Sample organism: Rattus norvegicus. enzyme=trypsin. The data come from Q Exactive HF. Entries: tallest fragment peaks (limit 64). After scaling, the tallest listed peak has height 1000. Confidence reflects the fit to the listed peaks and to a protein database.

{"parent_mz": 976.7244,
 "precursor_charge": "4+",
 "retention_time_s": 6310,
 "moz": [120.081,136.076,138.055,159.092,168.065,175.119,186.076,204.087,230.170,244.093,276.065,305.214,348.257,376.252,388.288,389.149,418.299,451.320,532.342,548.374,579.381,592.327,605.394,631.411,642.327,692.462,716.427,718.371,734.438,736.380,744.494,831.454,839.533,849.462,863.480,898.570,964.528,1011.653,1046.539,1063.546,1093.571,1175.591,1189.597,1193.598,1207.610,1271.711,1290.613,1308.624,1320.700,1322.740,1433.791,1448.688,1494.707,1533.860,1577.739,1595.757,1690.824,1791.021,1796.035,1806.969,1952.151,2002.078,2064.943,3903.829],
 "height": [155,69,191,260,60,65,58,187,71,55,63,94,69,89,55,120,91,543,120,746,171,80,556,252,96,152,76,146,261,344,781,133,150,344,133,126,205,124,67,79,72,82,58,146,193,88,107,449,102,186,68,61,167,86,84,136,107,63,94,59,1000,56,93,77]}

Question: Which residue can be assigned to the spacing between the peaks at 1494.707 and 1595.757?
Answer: The gap is 101.050, which matches threonine (T), residue mass 101.048.

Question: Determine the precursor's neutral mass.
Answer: 3902.868 Da, calculated as (m/z − 1.00728) × 4.

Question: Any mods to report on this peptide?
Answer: Yes, it carries a TMTpro tag on the N-terminus, carbamidomethylation on C18 and a TMTpro tag on K29.

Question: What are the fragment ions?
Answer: y1 +K(+304.21) (451.32), y2 +P (548.37), y3 +G (605.39), y4 +E (734.44), y5 +E (863.48), y6 +T (964.53), y7 +E (1093.57), y8 +N (1207.61), y9 +I (1320.70), y10 +I (1433.79), b1 +(+304.21)-A (376.25), b3 +TD (592.33), b5 +GS (736.38), b6 +L (849.46), b9 +QSE (1193.60), b10 +D (1308.62), b11 +W (1494.71), b12 +T (1595.76), y4-H2O (716.43), y8-H2O (1189.60), b5-H2O (718.37), b6-H2O (831.45), b8-H2O (1046.54), b9-H2O (1175.59), b10-H2O (1290.61), b12-H2O (1577.74), b13-H2O (1690.82), b16-H2O (2064.94), a1 (348.26), int. NE (244.09), int. C(+57.02)D (276.07), int. IC(+57.02)D (389.15), Imm-W (159.09), intact tag (305.21)

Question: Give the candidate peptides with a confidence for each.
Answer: (+304.21)-ATDGSLQSEDWTLNMEIC(+57.02)DIINETEEGPK(+304.21), 99%
Probably mixed in: (+304.21)-NLVLPGIGSFTIIDGNQVSGEDVGNNFFLQK(+304.21), charge 4, m/z 976.03; its peaks: b2 (532.34), y2 (579.38), b3 (631.41), y3 (692.46), b4 (744.49), y4 (839.53), b6 (898.57), b7 (1011.65), y8 (1271.71)